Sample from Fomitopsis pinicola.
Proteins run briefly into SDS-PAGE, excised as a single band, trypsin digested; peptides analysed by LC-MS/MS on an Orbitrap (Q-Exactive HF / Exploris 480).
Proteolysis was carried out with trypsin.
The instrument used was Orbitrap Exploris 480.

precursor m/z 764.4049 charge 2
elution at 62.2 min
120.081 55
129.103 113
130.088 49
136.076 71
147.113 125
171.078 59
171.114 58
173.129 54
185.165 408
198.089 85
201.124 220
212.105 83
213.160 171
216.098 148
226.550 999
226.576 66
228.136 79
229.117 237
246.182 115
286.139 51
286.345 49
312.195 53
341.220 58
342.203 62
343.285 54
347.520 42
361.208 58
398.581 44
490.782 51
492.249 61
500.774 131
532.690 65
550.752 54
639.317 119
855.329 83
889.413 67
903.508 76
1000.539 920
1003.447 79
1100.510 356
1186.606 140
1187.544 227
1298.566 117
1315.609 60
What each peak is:
m/z 1000.54: y10+
m/z 500.77: y10++
m/z 1186.61: y12+ +GE
m/z 229.12: b2+ +DI
m/z 342.20: b3+ +L
m/z 201.12: a2+
Possible peptides:
1. DILGEPGSLTTTAPR - possible